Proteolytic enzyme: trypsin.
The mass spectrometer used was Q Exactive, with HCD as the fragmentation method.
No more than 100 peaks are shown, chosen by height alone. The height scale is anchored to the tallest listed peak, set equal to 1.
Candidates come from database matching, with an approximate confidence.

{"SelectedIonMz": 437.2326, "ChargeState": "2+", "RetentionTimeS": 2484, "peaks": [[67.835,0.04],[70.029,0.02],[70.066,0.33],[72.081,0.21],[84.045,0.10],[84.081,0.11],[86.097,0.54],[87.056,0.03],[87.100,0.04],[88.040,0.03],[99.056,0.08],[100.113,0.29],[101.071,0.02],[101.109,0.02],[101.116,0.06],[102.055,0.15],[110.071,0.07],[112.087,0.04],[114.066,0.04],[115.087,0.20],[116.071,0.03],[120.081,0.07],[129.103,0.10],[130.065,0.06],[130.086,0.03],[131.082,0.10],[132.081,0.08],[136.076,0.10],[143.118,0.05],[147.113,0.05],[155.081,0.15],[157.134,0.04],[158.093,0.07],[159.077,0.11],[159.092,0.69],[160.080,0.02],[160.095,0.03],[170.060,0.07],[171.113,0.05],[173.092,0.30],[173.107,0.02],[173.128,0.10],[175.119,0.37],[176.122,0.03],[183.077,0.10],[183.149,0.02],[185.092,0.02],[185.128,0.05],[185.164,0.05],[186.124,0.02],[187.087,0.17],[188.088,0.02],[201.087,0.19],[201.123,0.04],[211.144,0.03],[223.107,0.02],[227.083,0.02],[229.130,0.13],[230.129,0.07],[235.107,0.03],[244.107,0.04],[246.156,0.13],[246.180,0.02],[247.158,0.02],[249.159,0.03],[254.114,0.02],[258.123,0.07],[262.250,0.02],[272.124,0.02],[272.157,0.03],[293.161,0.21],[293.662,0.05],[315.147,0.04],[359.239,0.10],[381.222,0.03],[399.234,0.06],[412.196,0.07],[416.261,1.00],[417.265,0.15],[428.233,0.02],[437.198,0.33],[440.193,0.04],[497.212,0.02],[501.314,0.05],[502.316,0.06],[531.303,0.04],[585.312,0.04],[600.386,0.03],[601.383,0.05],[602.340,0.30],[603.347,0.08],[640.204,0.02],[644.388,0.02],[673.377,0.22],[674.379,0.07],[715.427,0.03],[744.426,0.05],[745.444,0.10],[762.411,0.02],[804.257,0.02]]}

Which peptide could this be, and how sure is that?
EAAWGLAR
ID confidence: very strong, 99%

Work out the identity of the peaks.
- imm E-H2O, 84.045
- imm L/I, 86.097
- imm L/I M+1, 87.100
- a(1)+, 102.055
- imm R-NH3, 112.087
- GL-CO internal, 143.118
- LA-CO internal, 157.134
- y(1)-NH3+, 158.093
- imm W, 159.092
- imm W M+1, 160.095
- GL internal, 171.113
- a(2)+, 173.092
- y(1)+, 175.119
- y(1)+ M+1, 176.122
- b(2)-H2O+, 183.077
- LA internal, 185.128
- b(2)+, 201.087
- y(2)-NH3+, 229.130
- AW-CO internal, 230.129
- WG internal, 244.107
- y(2)+, 246.156
- y(2)+ M+1, 247.158
- b(3)-H2O+, 254.114
- AW internal, 258.123
- b(3)+, 272.124
- y(5)-NH3++, 293.161
- y(5)-NH3++ M+1, 293.662
- AWG internal, 315.147
- y(3)+, 359.239
- y(4)-NH3+, 399.234
- y(4)+, 416.261
- y(4)+ M+1, 417.265
- b(4)-H2O+, 440.193
- b(5)-H2O+, 497.212
- y(5)-NH3+, 585.312
- y(5)+, 602.340
- y(5)+ M+1, 603.347
- y(6)+, 673.377
- y(6)+ M+1, 674.379